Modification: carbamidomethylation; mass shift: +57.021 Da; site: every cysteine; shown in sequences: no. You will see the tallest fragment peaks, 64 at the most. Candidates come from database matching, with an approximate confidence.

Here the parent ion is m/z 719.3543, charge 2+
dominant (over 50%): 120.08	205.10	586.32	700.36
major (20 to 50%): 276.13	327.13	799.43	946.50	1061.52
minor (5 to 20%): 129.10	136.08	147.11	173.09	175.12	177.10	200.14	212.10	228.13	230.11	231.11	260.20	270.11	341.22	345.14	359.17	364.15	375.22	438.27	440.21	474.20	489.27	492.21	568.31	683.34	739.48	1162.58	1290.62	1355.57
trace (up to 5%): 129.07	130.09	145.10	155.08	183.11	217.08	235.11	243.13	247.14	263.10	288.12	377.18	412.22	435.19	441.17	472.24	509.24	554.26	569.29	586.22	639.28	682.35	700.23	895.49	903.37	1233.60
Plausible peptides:
1) FGATDFVNPNDLK [0.99]
PTMs: none
Formula: C65H96N16O21
Calculated monoisotopic mass: 1436.6936 Da
Precursor error: +0.3 ppm
Cleavages seen: 12 of 12
Species: Verticillium dahliae
Precursor neutral mass: 1436.694 Da
Ion assignments: 147.11 = y1 +K; 260.20 = y2 +L; 375.22 = y3 +D; 489.27 = y4 +N; 586.32 = y5 +P; 700.36 = y6 +N; 799.43 = y7 +V; 946.50 = y8 +F; 1061.52 = y9 +D; 1162.58 = y10 +T; 1233.60 = y11 +A; 1290.62 = y12 +G; 205.10 = b2 +FG; 276.13 = b3 +A; 377.18 = b4 +T; 492.21 = b5 +D; 639.28 = b6 +F; 129.10 = y1-H2O; 130.09 = y1-NH3; 472.24 = y4-NH3; 568.31 = y5-H2O; 569.29 = y5-NH3; 682.35 = y6-H2O; 683.34 = y6-NH3; 359.17 = b4-H2O; 474.20 = b5-H2O; 177.10 = a2; 129.07 = internal-GA; 145.10 = internal-AT-CO; 155.08 = internal-AT-H2O; 173.09 = internal-AT; 212.10 = internal-NP; 217.08 = internal-TD; 230.11 = internal-GAT; 235.11 = internal-DF-CO; 247.14 = internal-FV; 263.10 = internal-DF; 270.11 = internal-ATD-H2O; 288.12 = internal-ATD; 327.13 = internal-PND; 345.14 = internal-GATD; 364.15 = internal-TDF; 435.19 = internal-ATDF; 440.21 = internal-PNDL; 120.08 = immonium F

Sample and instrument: organism=Verticillium dahliae JR2. Conditions of this sample: strain: JR2; material: mycelium; medium: potato dextrose medium; time: 72 h growth; extract: GFP-Trap affinity pull-down. The protease here was trypsin. Analysis was carried out on Q Exactive HF. Fragments with a clear isotope pattern were recalculated as singly charged ions.